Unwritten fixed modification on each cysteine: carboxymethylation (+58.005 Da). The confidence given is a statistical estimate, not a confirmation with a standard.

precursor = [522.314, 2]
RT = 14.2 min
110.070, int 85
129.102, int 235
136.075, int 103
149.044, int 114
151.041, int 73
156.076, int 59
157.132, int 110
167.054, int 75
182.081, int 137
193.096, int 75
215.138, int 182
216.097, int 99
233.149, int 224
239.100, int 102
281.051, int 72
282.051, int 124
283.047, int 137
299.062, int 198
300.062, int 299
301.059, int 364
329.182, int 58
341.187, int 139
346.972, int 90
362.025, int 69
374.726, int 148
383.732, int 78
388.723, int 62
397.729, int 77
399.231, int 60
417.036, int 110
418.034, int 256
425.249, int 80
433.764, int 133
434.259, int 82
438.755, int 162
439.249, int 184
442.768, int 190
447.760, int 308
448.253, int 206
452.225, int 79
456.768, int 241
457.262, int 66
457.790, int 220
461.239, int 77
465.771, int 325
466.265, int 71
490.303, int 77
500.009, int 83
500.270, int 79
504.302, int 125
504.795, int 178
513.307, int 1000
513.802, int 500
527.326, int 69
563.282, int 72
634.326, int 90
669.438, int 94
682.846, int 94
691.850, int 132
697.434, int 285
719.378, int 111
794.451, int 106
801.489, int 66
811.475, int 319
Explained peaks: y_2 +TL at 233.149, y_7 at 801.489, y_8^2 +L at 457.790, b_3 +ELR at 399.231, b_4 +K at 527.326, b_6 +GI at 697.434, b_7 +N at 811.475, b_8^2 +T at 456.768, y_3-H2O at 329.182, y_5-NH3 at 500.270, b_7-NH3 at 794.451, b_7-NH3^2 at 397.729, b_8-H2O^2 at 447.760, b_8-NH3^2 at 448.253, a_2 at 215.138, a_6 at 669.438, prec-H2O^2 at 513.307, prec-NH3^2 at 513.802, internal NT at 216.097
Possible identities:
#1 ELRKGINTL	99%
Calculated mass: 1042.6135 Da
Explained intensity: 42%
Observed mass: 1042.613 Da
Stretches of unproven order: G5-I6

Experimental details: The sample analysed here came from Homo sapiens. The study assesses protamine isoforms and post-translational modifications in human sperm to find how they differ in infertile men with reduced sperm motility or low sperm count. Sperm from fertile normozoospermic men, infertile asthenozoospermic men and infertile oligoasthenoteratozoospermic men were analysed by top-down and bottom-up LC-MS. These bottom-up runs digest gel-isolated protamine bands with trypsin, chymotrypsin or elastase. The proteins had been digested by chymotrypsin. Spectrometer: Orbitrap Fusion Lumos.